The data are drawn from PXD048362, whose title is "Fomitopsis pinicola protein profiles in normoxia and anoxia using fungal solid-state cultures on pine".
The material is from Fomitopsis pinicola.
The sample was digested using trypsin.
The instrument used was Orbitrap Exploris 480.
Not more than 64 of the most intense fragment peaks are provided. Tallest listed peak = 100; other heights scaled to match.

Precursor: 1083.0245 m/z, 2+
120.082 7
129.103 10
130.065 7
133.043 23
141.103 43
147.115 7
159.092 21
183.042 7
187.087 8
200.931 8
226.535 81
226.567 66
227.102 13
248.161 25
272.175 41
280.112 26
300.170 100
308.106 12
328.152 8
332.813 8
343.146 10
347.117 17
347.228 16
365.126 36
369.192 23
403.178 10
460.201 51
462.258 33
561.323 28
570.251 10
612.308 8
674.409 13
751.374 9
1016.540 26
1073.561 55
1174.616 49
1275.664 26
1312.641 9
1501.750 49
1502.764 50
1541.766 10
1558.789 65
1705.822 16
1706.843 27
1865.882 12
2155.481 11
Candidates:
* IWC(cam)FGPETTGPNMLVDVTK: 99%
PTMs: carbamidomethylation on C3 | Error: +0.5 ppm | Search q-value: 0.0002 | Stretches of unproven order: I1-W2, P6-E7, P11-M13
Interpreted peaks: 300.170 -> b2; 1558.789 -> y15; 1073.561 -> y10; 460.201 -> b3; 1502.764 -> y14 isotope; 1501.750 -> y14; 1174.616 -> y11; 272.175 -> a2; 365.126 -> int(C(cam)FG); 462.258 -> y4; 561.323 -> y5; 280.112 -> int(C(cam)F-CO); 1016.540 -> y9; 1275.664 -> y12; 248.161 -> y2; 133.043 -> immonium C(cam); 159.092 -> immonium W; 347.117 -> int(WC(cam)); 347.228 -> y3; 1705.822 -> y16; 227.102 -> int(PE); 674.409 -> y6; 308.106 -> int(C(cam)F); 1865.882 -> y17; 343.146 -> int(PNM); 129.103 -> y1-H2O; 1541.766 -> y15-NH3; 751.374 -> y14++; 328.152 -> int(PET); 120.082 -> immonium F; 147.115 -> y1